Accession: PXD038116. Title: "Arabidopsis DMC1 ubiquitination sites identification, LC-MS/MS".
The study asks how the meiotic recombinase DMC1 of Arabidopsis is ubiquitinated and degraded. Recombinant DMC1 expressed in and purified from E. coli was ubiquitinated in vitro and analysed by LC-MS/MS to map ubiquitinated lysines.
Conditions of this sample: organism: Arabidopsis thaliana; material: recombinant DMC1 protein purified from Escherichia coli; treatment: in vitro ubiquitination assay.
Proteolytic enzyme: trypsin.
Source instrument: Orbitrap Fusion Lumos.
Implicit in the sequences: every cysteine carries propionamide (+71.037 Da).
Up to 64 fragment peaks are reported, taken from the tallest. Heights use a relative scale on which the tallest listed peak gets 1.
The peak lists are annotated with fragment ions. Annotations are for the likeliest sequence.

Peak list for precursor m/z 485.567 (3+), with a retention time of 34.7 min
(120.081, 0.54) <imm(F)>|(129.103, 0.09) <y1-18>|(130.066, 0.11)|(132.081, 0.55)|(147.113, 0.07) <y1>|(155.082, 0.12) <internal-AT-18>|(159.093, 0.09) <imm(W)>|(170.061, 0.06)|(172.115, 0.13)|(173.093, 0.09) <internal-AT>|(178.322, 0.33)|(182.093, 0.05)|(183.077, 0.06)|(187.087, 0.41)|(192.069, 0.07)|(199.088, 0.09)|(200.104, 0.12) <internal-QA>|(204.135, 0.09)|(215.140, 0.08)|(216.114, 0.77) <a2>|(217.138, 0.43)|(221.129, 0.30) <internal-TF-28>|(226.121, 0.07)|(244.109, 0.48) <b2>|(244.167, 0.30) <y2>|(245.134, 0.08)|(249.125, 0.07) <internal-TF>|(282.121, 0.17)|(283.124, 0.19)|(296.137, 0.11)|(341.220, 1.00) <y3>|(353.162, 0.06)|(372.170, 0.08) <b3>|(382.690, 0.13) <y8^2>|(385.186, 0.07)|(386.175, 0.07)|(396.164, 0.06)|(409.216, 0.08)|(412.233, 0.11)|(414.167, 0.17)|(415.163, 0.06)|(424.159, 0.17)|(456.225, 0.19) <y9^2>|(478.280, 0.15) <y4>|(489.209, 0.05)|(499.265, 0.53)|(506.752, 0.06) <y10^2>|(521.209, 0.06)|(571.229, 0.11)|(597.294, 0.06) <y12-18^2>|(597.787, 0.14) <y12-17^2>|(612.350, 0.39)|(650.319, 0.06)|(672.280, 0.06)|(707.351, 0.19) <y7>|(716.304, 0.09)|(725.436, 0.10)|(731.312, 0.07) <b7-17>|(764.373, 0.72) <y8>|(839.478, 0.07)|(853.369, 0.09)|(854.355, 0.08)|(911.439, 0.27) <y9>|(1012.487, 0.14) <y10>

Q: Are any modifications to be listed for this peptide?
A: Modifications to report: none.

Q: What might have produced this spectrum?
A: GWQATFGGGDHPPK (prob. 99%)

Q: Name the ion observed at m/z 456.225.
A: m/z 456.225: y9^2, the last 9 residues (FGGGDHPPK), charge 2+.

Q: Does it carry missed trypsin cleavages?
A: It has none.